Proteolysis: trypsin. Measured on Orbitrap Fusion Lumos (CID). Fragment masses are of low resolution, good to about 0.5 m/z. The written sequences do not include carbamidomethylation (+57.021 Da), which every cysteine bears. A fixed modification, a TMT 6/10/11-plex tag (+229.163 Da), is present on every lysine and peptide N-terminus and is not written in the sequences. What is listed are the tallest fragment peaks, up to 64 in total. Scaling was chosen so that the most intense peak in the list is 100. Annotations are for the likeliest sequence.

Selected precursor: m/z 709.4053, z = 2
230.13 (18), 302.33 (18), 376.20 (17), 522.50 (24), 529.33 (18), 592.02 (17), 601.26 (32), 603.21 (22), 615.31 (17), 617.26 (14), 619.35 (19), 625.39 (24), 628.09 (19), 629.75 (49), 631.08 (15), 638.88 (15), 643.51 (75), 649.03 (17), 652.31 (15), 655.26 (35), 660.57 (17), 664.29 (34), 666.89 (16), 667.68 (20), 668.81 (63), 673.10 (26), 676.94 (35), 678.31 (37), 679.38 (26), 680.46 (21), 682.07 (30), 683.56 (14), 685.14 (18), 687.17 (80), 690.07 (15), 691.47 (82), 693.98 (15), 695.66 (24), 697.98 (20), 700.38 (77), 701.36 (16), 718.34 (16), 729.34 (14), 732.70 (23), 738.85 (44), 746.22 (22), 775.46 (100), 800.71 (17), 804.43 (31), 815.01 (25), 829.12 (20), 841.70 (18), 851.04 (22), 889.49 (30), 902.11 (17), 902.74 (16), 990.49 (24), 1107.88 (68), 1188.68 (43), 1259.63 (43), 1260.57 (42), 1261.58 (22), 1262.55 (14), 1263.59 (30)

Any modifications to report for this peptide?
Nope.

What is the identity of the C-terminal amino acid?
Lysine (K)

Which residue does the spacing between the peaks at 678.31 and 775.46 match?
With a residue mass of 97.05, proline (P) matches the gap of 97.15.

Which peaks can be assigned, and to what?
376.20 is y1; 678.31 is y4; 775.46 is y5; 889.49 is y6; 990.49 is y7; 529.33 is b3; 625.39 is b4-H2O; 615.31 is a4; 700.38 is prec-H2O 2+

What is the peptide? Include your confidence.
1. PTTNPNTSK: 99%

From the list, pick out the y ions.
y1, y4, y5, y6 and y7.

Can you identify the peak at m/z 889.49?
At m/z 889.49 the ion is y6, which denotes the last 6 residues (NPNTSK), charge 1+.